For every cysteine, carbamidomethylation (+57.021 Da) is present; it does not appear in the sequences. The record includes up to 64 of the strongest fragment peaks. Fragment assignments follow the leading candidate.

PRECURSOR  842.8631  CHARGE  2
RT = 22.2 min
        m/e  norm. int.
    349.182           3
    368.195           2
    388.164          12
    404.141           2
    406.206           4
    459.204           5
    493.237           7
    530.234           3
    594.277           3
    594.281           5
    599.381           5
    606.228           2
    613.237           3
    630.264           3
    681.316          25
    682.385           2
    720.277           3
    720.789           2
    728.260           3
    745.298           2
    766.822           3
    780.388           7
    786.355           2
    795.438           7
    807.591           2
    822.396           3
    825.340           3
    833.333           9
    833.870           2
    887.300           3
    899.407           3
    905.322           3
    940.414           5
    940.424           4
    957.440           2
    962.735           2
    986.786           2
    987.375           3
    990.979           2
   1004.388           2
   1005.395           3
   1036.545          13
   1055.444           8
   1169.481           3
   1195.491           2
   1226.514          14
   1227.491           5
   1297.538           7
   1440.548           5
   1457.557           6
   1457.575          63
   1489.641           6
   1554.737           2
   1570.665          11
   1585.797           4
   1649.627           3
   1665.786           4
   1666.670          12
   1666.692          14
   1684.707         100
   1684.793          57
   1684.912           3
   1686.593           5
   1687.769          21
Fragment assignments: 349.182: y3, 388.164: b3, 406.206: y4, 459.204: b4, 493.237: y5, 594.281: y6, 613.237: b6-NH3, 630.264: b6, 681.316: y7, 720.277: y14-H2O(2+), 720.789: y14-NH3(2+), 728.260: b7-NH3, 745.298: b7, 780.388: y8, 887.300: b8-H2O, 905.322: b8, 940.414: y9, 987.375: b9-NH3, 1004.388: b9, 1005.395: b9 13C, 1055.444: y10, 1169.481: y11, 1226.514: y12, 1297.538: y13, 1440.548: y14-NH3, 1457.575: y14, 1570.665: y15, 1684.707: precursor
Candidates, best first: {"NLCAGNDCVSTSGSSR": 0.99}
Mods: only the fixed ones
Error: +10.4 ppm
Matched intensity: 59%
Taxon: Chryseobacterium nematophagum
Neutral mass: 1683.712 Da

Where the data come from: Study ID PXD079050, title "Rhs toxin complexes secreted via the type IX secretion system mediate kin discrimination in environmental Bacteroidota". Sample from Chryseobacterium nematophagum. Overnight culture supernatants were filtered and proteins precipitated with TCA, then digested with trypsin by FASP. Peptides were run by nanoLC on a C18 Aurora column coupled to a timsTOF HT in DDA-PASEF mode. Sample details: material: culture supernatant (secreted proteins); time: overnight culture; extract: TCA precipitation. Enzyme used for proteolysis: trypsin. Instrument: timsTOF HT.